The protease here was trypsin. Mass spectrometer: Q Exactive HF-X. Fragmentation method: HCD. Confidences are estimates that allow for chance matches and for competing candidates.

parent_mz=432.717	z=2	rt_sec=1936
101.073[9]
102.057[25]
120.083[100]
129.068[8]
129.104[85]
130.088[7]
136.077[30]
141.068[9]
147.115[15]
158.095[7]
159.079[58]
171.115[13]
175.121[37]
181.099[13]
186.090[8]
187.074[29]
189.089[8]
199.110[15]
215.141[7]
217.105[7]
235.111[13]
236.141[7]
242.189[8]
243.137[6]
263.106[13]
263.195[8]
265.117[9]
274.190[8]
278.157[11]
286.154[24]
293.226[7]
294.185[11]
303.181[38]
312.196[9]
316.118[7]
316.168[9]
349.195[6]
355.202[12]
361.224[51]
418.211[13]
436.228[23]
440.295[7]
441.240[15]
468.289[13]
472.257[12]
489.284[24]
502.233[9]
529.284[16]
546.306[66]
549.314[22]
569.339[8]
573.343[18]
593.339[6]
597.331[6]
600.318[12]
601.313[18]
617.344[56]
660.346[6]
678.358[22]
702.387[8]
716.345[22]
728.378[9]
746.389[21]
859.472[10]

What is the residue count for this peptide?
A total of 8 residues.

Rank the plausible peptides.
1. DAEISAMK - confident

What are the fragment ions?
147.115 (y1+); 278.157 (y2+); 349.195 (y3+); 436.228 (y4+); 549.314 (y5+); 678.358 (y6+); 187.074 (b2+); 316.118 (b3+); 129.104 (y1-H2O+); 130.088 (y1-NH3+); 660.346 (y6-H2O+); 159.079 (a2+); 102.057 (immonium E)
Likely co-fragmented peptide: IKPTLEAGQSVR, 3+, precursor 433.59. Ions: 175.121 (y1+); 242.189 (b2+); 274.190 (y2+); 361.224 (y3+); 440.295 (b4+); 489.284 (y4+); 546.306 (y5+); 617.344 (y6+); 746.389 (y7+); 859.472 (y8+)